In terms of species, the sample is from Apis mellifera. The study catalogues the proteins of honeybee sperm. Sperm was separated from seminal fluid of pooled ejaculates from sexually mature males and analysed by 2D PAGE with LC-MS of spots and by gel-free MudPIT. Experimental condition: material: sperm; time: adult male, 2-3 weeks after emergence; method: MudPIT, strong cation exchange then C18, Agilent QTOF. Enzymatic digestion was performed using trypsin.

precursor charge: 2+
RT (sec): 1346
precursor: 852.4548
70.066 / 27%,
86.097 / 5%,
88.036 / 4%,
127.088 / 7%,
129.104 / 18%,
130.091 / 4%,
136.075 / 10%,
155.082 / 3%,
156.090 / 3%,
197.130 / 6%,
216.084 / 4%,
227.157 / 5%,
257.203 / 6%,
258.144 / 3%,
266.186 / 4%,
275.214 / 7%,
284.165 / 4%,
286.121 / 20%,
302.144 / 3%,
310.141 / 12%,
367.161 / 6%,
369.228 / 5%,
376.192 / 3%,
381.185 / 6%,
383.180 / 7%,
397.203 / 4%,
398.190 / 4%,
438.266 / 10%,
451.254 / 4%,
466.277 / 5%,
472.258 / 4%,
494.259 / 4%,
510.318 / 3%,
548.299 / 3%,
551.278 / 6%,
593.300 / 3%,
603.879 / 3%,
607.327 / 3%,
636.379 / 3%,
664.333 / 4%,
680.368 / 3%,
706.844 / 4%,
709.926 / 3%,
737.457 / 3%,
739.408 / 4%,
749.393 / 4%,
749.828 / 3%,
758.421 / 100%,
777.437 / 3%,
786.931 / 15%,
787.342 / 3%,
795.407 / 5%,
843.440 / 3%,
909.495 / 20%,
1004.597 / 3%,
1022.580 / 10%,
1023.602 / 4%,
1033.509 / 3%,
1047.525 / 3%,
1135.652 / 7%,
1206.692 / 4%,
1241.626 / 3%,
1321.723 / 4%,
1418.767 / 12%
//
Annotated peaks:
- y2 +KK, 275.214
- y3 +Y, 438.266
- y6 +TEA, 739.408
- y8 +GL, 909.495
- y9 +L, 1022.580
- y10 +I, 1135.652
- y11 +A, 1206.692
- y11²⁺, 603.879
- y12 +D, 1321.723
- y13 +P, 1418.767
- y13²⁺, 709.926
- y14²⁺ +P, 758.421
- y15²⁺ +G, 786.931
- b3 +MGP, 286.121
- b4 +P, 383.180
- b8, 795.407
- y1-H2O, 129.104
- y1-NH3, 130.091
- y9-H2O, 1004.597
- y14-H2O²⁺, 749.393
- b7-H2O, 664.333
- p-H2O²⁺, 843.440
- internal-GP-CO, 127.088
- internal-GP, 155.082
- internal-PPD, 310.141
- internal-GPPD, 367.161
- internal-PDAI, 397.203
- internal-PPDAI, 494.259
- imm(P), 70.066
- imm(L/I), 86.097
- imm(D), 88.036
- imm(Y), 136.075
Hits:
* MGPPDAILGLTEAYKK (confident)
Chemical formula: C77H126N18O23S
Theoretical neutral mass: 1702.8964 Da
Error: -0.8 ppm
Intensity explained: 74%
Cleavages seen: 11 of 15
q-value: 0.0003
Taxon: Apis mellifera
Residues whose order the peaks leave open: G9-L10, T11-A13